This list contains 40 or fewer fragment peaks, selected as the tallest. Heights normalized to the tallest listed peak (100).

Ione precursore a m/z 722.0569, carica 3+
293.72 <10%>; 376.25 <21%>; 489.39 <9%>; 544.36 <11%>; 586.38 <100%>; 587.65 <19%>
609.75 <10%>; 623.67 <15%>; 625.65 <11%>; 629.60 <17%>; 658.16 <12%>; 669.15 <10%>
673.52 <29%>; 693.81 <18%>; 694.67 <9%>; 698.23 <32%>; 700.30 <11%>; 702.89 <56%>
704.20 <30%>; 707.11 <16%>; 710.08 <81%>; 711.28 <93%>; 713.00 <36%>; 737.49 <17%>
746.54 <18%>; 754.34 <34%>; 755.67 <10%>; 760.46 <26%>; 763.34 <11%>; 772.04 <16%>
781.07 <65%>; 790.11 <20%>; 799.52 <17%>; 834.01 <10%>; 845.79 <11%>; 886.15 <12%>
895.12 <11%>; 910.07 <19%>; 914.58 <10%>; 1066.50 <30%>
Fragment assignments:
376.25 y1
489.39 y2
586.38 y3
673.52 y4
760.46 y5
625.65 y10(2+)
799.52 b5
914.58 b6
609.75 b9(2+)
702.89 b11(2+)
746.54 b12(2+)
790.11 b13(2+)
895.12 b15(2+)
693.81 b11-18(2+)
737.49 b12-18(2+)
781.07 b13-18(2+)
886.15 b15-18(2+)
Best hit: (tmt)-LLELTDC(cam)GSGESSPIK(tmt) - 0.99
Mods: a TMT 6/10/11-plex tag on the N-terminus, carbamidomethylation on C7 and a TMT 6/10/11-plex tag on K16; Molecular formula: C87[13C]8H160N20[15N]2O32S; Precursor error: -0.5 ppm; Protein: U3 small nucleolar RNA-associated protein 8 (UTP8, P53276); Residues: 245-260; Protein's organism: Saccharomyces cerevisiae; Observed mass: 2163.149 Da; Stretches of unproven order: L1-T5, C7-S9, G10-E11

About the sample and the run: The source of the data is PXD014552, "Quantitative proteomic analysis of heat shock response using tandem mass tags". The analysed material came from Saccharomyces cerevisiae. The sample: run type: fraction series; method: TMT 2-plex, multinotch SPS-MS3, Orbitrap Fusion; fraction: super-fraction 4. Fragment tolerance: 0.5 m/z.